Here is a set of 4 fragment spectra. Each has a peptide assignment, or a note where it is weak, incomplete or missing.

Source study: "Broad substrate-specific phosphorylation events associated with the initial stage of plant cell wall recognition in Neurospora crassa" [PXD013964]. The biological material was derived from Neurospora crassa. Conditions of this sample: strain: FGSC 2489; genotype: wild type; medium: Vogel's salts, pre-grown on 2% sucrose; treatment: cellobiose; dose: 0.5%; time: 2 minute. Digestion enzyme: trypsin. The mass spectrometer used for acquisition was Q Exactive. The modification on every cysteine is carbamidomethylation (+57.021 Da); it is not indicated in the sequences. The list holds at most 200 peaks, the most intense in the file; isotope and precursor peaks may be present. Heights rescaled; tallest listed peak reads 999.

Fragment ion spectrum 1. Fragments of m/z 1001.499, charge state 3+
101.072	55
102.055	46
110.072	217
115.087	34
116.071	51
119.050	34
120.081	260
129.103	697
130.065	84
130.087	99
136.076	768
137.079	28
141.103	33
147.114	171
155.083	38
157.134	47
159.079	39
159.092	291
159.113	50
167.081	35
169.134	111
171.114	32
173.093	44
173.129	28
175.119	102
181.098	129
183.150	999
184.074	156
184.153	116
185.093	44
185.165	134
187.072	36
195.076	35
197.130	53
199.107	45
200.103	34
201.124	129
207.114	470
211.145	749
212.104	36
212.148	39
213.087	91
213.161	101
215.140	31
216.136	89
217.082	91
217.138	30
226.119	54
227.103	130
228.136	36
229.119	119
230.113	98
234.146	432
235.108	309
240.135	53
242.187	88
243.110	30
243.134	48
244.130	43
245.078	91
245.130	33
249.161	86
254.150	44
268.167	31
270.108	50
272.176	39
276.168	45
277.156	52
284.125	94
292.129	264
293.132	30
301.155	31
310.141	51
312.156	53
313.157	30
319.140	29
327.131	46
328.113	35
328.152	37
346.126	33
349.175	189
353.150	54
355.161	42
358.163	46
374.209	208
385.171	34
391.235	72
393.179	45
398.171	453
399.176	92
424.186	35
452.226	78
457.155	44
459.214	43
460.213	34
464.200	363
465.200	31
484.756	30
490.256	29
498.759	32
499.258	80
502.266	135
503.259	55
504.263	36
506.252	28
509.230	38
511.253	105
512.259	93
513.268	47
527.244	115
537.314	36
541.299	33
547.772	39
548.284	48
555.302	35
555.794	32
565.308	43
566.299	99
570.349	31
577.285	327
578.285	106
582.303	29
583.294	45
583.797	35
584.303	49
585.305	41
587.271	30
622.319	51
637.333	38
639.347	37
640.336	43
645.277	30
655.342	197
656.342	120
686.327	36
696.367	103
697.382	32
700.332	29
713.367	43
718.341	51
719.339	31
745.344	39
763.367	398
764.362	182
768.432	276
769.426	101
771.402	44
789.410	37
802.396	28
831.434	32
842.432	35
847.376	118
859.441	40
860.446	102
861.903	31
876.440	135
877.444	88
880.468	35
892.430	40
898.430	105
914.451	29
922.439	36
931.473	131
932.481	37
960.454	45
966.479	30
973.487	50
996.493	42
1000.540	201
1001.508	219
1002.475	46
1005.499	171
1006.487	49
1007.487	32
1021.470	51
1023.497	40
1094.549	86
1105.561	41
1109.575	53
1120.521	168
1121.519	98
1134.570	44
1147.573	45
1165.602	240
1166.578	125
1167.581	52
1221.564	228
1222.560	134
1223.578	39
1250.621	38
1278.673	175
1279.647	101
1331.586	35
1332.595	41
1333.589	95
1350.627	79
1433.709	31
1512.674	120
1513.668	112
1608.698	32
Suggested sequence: SFYLKGPETAALPIYQTDELWLDDSK at M+2
Chance of being right: 90%
Close rivals: SFYLKGPETAALPIYQ(deam)TDELWLDDSK at M+1 (10%)
Explained intensity: 65%
Protein match: Ribosomal L1 domain-containing protein 1 (NCU11321, A7UWT0)
Taxon: Neurospora crassa
Precursor neutral mass: 3001.475 Da (M+2 peak)
Interpreted peaks (top candidate): 183.15 (int(LP-CO)) | 136.08 (imm. Y) | 211.15 (int(LP)) | 129.10 (y1-H2O+) | 207.11 (a2+) | 398.17 (b3+) | 234.15 (y2+) | 763.37 (y6+) | 464.20 (y4+) | 577.29 (y5+) | 235.11 (b2+) | 159.09 (imm. W) | 292.13 (int(YQ)) | 120.08 (imm. F) | 1165.60 (b11+) | 1221.56 (y10+) | 374.21 (int(PIY)) | 349.18 (y3+) | 1278.67 (b12+) | 1005.50 (y8+) | 147.11 (y1+) | 1120.52 (y9+) | 502.27 (int(PIYQ)) | 876.44 (y7+) | 1222.56 (y10+ iso1) | 227.10 (int(PE)) | 201.12 (int(LD-CO)) | 1512.67 (y12+) | 229.12 (int(LD)) | 184.15 (int(LP-CO) iso1) | 1513.67 (y12+ iso1) | 578.29 (y5+ iso1) | 511.25 (b4+) | 696.37 (b6+) | 130.09 (y1-NH3+) | 1121.52 (y9+ iso1) | 230.11 (int(QT)) | 1333.59 (y11-NH3+ iso1) | 284.13 (int(GPE)) | 512.26 (b4+ iso1) | 399.18 (b3+ iso1) | 217.08 (int(TD)) | 245.08 (int(DE)) | 216.14 (y2-H2O+) | 242.19 (int(LK)) | 877.44 (y7+ iso1) | 1094.55 (b10+) | 249.16 (int(YL-CO)) | 101.07 (imm. Q) | 503.26 (b9-H2O++) | 226.12 (int(TAA-H2O)) | 277.16 (int(YL)) | 622.32 (b5-NH3+) | 718.34 (int(PIYQTD)) | 310.14 (int(PET-H2O)) | 1006.49 (b9-NH3+) | 584.30 (b11++ iso2) | 243.13 (int(EL)) | 102.06 (imm. E) | 358.16 (int(DEL)) | 583.29 (b11++) | 1147.57 (b11-H2O+) | 199.11 (int(PE-CO)) | 393.18 (int(YQT)) | 173.09 (int(TA)) | 244.13 (int(TAA)) | 1332.60 (y11-NH3+) | 1023.50 (b9+) | 212.15 (int(LP) iso1) | 745.34 (y6-H2O+) | 547.77 (b10++) | 155.08 (int(GP)) | 639.35 (b5+) | 328.15 (int(PET)) | 212.10 (int(QT-H2O)) | 583.80 (b11++ iso1) | 328.11 (int(TDE-H2O)) | 385.17 (int(GPET)) | 346.13 (int(TDE)) | 1007.49 (b9-NH3+ iso1) | 215.14 (int(EL-CO)) | 719.34 (int(PIYQTD) iso1) | 465.20 (y4+ iso1) | 861.90 (y14++) | 293.13 (int(YQ) iso1) | 217.14 (y2-H2O+ iso1) | 137.08 (imm. Y iso1)

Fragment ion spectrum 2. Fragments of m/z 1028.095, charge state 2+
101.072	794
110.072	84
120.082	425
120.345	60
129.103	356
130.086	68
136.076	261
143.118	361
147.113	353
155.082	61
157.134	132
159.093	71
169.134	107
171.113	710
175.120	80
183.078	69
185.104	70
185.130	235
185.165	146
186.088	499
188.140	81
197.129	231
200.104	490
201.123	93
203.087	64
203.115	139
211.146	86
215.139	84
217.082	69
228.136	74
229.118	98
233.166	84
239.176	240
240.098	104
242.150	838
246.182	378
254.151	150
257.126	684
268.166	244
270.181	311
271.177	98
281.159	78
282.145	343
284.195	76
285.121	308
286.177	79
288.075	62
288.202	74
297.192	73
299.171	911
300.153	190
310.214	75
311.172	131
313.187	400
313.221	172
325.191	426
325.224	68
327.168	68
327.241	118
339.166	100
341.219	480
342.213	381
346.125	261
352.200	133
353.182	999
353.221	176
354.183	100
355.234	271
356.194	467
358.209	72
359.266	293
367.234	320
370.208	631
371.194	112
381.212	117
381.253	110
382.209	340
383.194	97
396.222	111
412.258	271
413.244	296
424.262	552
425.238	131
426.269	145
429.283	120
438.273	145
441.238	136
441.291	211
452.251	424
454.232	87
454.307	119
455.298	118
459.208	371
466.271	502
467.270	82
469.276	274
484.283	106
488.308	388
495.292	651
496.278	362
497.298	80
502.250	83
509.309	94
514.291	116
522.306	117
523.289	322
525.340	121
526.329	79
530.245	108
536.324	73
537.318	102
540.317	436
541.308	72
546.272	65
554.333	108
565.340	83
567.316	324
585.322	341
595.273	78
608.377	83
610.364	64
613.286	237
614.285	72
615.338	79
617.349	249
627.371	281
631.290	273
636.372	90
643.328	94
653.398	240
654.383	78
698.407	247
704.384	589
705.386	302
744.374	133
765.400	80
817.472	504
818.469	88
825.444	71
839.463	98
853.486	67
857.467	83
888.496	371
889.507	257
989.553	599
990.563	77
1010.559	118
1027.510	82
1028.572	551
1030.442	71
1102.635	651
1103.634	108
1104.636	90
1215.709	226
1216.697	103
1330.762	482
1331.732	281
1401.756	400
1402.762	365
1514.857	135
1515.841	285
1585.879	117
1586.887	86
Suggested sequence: VAQGLALADIITALSEEIVK at M+1
Chance of being right: 99%
Explained intensity: 44%
Protein match: Replication factor C subunit 3 (NCU08427, Q1K8P6)
Taxon: Neurospora crassa
Precursor neutral mass: 2054.175 Da (M+1 peak)
Interpreted peaks: 299.17 (b3+) | 242.15 (int(GLA)) | 101.07 (imm. Q) | 171.11 (b2+) | 257.13 (int(AQG)) | 1102.64 (y10+) | 370.21 (int(AQGL)) | 989.55 (y9+) | 704.38 (y6+) | 817.47 (y7+) | 1330.76 (y12+) | 356.19 (b4+) | 540.32 (b6+) | 452.25 (b5-NH3+) | 488.31 (y4+) | 246.18 (y2+) | 888.50 (y8+) | 459.21 (int(LSEE)) | 143.12 (a2+) | 129.10 (y1-H2O+) | 147.11 (y1+) | 282.15 (b3-NH3+) | 523.29 (b6-NH3+) | 705.39 (y6+ iso1) | 359.27 (y3+) | 469.28 (b5+) | 355.23 (int(GLAL)) | 346.13 (int(SEE)) | 889.51 (y8+ iso1) | 617.35 (y5+) | 268.17 (int(ITA-H2O)) | 653.40 (b7+) | 1215.71 (y11+) | 300.15 (int(LAD)) | 1514.86 (y14+) | 522.31 (b6-H2O+) | 371.19 (int(ALAD)) | 1103.63 (y10+ iso1) | 339.17 (b4-NH3+) | 839.46 (b9+) | 271.18 (a3+) | 636.37 (b7-NH3+) | 1104.64 (y10+ iso2) | 818.47 (y7+ iso1) | 286.18 (int(ITA)) | 281.16 (b3-H2O+) | 990.56 (y9+ iso1) | 130.09 (y1-NH3+)

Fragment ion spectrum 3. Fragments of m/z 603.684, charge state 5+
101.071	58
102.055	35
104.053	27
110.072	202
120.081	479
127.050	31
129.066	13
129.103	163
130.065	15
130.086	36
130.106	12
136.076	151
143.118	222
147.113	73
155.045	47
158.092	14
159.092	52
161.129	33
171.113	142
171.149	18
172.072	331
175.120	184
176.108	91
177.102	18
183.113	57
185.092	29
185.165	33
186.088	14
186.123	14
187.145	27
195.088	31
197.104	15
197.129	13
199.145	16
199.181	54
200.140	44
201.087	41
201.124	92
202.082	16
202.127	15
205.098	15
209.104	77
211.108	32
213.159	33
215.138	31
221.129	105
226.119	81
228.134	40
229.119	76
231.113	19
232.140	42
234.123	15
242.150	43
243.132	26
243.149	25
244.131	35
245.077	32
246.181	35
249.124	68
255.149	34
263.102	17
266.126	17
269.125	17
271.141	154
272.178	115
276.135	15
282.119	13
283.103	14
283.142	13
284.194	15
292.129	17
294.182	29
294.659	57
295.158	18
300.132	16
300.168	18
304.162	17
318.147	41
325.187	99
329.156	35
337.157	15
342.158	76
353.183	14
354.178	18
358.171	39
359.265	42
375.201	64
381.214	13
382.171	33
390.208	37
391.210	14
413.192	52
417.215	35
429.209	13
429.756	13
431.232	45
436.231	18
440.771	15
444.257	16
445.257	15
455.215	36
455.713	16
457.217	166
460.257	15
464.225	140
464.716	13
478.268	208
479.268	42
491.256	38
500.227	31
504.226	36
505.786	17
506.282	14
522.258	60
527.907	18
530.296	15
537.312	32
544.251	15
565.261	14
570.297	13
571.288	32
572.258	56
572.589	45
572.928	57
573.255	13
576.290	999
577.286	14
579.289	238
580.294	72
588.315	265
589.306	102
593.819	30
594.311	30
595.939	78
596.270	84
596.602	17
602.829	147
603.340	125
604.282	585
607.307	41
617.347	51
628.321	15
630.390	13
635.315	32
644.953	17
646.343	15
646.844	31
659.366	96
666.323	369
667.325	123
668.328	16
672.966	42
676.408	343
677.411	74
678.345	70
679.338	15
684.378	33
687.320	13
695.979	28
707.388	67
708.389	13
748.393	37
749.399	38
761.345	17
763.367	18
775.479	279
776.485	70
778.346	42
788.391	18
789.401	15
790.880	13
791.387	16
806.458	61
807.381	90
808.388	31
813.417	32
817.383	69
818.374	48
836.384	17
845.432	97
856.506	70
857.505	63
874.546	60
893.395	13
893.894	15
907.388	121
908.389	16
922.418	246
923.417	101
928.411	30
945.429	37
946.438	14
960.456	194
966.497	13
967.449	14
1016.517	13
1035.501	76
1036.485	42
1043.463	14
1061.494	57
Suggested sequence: FGHASKPSNSDTGFSHGAFTSNISGFAER at M+1
Chance of being right: 75%
Close rivals: FGHASKPSN(deam)SDTGFSHGAFTSNISGFAER (10%)
Protein match: Differentiation regulator (NCU06459, Q7RYW0)
Taxon: Neurospora crassa
Precursor neutral mass: 3013.384 Da (M+1 peak)
Interpreted peaks (top candidate): 120.08 (imm. F) | 666.32 (y6+) | 579.29 (y5+) | 110.07 (imm. H) | 175.12 (y1+) | 667.33 (y6+ iso1) | 596.27 (b18+++ iso1) | 595.94 (b18+++) | 342.16 (b3+) | 580.29 (y5+ iso1) | 375.20 (y3+) | 572.93 (b17+++ iso2) | 572.26 (b17+++) | 413.19 (b4+) | 572.59 (b17+++ iso1) | 358.17 (y3-NH3+) | 390.21 (y7++) | 455.22 (b9-NH3++) | 102.06 (imm. E) | 500.23 (b5+) | 177.10 (a2+) | 596.60 (b18+++ iso2) | 644.95 (b19+++) | 292.13 (int(GFS)) | 304.16 (y2+) | 266.13 (int(GHA)) | 455.71 (b9-NH3++ iso1) | 791.39 (y15++ iso1) | 668.33 (y6+ iso2) | 893.89 (b18++ iso1) | 276.14 (int(GAF)) | 205.10 (b2+) | 628.32 (b6+) | 158.09 (y1-NH3+) | 282.12 (int(SHG)) | 790.88 (y15++) | 893.40 (b18++)

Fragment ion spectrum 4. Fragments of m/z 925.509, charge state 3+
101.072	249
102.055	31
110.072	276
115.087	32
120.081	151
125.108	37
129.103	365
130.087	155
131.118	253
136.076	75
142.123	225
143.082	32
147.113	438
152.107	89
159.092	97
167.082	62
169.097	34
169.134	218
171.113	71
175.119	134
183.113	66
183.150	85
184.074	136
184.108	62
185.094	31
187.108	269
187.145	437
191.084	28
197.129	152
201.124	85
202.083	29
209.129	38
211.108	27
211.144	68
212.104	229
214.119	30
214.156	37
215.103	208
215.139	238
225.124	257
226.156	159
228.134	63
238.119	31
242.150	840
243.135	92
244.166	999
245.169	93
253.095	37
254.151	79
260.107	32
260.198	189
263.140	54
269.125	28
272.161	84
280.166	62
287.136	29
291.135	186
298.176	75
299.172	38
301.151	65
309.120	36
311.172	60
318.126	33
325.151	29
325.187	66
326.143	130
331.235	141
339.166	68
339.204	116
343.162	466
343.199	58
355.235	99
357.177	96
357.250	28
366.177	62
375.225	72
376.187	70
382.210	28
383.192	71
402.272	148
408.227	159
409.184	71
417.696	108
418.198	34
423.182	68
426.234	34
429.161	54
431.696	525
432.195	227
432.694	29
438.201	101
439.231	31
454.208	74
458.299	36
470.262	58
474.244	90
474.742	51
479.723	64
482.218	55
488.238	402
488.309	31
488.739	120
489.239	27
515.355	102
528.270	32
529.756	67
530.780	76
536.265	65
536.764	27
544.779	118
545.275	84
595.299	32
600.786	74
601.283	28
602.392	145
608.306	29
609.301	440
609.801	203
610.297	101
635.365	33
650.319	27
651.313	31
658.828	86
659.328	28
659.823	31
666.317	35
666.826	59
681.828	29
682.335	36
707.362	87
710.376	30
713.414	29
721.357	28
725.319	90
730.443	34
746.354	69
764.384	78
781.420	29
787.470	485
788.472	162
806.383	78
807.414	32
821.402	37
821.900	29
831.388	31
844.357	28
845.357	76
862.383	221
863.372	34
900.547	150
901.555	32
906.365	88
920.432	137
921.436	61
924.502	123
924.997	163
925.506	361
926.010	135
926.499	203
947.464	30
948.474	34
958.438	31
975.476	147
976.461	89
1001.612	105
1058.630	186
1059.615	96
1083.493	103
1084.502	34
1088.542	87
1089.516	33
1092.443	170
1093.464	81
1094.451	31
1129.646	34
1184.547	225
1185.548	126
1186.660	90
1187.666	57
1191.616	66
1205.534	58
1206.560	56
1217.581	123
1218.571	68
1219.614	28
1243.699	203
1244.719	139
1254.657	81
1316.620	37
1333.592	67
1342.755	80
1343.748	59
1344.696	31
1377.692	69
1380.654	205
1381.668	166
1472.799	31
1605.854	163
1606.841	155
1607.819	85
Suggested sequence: LTPNNQGVDHIIEVGGAGTLGQSLAAIK at M+1
Chance of being right: 85%
Close rivals: LTPNN(deam)QGVDHIIEVGGAGTLGQSLAAIK (5%); LTPN(deam)NQGVDHIIEVGGAGTLGQSLAAIK (5%)
Explained intensity: 29%
Protein match: Zinc-containing alcohol dehydrogenase (mig-6, Q7S0R4)
Taxon: Neurospora crassa
Precursor neutral mass: 2773.505 Da (M+1 peak)
Interpreted peaks (top candidate): 787.47 (y8+) | 343.16 (int(EVGG)) | 147.11 (y1+) | 187.15 (a2+) | 129.10 (y1-H2O+) | 110.07 (imm. H) | 101.07 (imm. Q) | 215.14 (b2+) | 1243.70 (y14+) | 260.20 (y2+) | 1058.63 (y11+) | 788.47 (y8+ iso1) | 408.23 (b4-H2O+) | 130.09 (y1-NH3+) | 197.13 (b2-H2O+) | 900.55 (y9+) | 402.27 (y4+) | 602.39 (y6+) | 331.24 (y3+) | 1001.61 (y10+) | 515.36 (y5+) | 610.30 (int(PNNQGV)) | 1186.66 (y13+) | 707.36 (b13-H2O++) | 272.16 (int(GTL)) | 1342.76 (y15+) | 254.15 (int(GTL-H2O)) | 454.21 (int(PNNQ)) | 409.18 (int(GVDH)) | 529.76 (b10-H2O++) | 366.18 (int(DHI)) | 1343.75 (y15+ iso1) | 343.20 (int(AGTL)) | 1187.67 (y13+ iso1) | 299.17 (int(LGQ)) | 426.23 (b4+) | 1129.65 (y12+) | 730.44 (y7+) | 807.41 (b8-NH3+) | 901.56 (y9+ iso1) | 595.30 (b11++) | 651.31 (b6-NH3+) | 102.06 (imm. E) | 214.12 (int(VGG)) | 287.14 (int(GAGT)) | 713.41 (y7-NH3+) | 650.32 (b6-H2O+)